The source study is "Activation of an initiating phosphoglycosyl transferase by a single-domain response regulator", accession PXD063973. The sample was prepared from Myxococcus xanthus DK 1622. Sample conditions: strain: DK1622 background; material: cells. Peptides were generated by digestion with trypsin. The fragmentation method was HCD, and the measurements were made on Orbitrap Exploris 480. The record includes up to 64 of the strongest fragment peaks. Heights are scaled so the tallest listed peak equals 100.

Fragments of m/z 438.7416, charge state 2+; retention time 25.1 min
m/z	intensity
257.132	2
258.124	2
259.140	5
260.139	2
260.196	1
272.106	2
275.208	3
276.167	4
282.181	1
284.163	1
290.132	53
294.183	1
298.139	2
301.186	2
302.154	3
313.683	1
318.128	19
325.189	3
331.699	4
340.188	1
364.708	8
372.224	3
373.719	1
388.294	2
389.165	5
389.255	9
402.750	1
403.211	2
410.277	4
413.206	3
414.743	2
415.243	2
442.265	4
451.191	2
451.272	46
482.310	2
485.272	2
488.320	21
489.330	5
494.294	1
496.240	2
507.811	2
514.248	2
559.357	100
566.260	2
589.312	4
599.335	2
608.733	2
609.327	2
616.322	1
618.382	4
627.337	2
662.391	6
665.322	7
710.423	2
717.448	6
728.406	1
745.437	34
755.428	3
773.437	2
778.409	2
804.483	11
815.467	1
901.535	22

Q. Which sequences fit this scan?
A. MWAVLTR
Probability: 99%

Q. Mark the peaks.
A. 559.357 y5+ | 290.132 a2+ | 745.437 y6+ | 488.320 y4+ | 318.128 b2+ | 389.255 y3+ | 364.708 y6-NH3++ | 389.165 b3+ | 259.140 y2-NH3+ | 276.167 y2+ | 372.224 y3-NH3+ | 258.124 int. WA | 728.406 y6-NH3+

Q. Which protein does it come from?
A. PrkA AAA domain-containing protein (MXAN_4046, Q1D548), residues 433 to 439; number of other genes with the same peptide: 1.

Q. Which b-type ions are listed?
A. b2 and b3.

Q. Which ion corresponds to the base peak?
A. m/z 559.357 is y5+: the last 5 residues (AVLTR), charge 1+.

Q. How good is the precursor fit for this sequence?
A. m/z (calc) = 438.7416; error = -0.1 ppm.